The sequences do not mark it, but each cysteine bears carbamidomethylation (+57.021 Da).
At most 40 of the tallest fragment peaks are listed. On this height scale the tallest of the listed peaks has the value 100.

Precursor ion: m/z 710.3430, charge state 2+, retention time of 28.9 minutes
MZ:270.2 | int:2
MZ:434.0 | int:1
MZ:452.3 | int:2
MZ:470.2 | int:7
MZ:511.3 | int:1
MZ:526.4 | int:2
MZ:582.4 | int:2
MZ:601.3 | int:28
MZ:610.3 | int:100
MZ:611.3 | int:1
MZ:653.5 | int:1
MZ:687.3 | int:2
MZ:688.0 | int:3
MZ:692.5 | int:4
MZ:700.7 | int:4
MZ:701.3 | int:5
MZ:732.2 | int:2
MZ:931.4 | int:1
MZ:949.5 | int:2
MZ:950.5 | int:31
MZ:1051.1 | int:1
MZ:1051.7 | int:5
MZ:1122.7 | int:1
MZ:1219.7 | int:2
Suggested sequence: AEPATPAEAAQSDR(+6) [high]
Mods: a heavy SILAC label on R14
Molecular formula: C51[13C]6H92N18O24
Mass error: -1.3 ppm
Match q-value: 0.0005
Species: Mus musculus
Precursor neutral mass: 1418.671 Da
Stretches of unproven order: A1-E2, P3-A4, P6-A9, Q11-R14
Explained peaks:
ion	m/z
a(3)	270.2
b(5)-H2O	452.3
b(5)	470.2
y(4)	511.3
y(10)++	526.4
y(5)	582.4
y(12)-H2O++	601.3
y(12)++	610.3
parent-H2O++	701.3
y(9)	950.5
y(10)	1051.7
y(12)	1219.7

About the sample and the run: Sample from Mus musculus. enzyme=trypsin. Instrument: LTQ Orbitrap. MS2 resolution: low (0.5 m/z tolerance).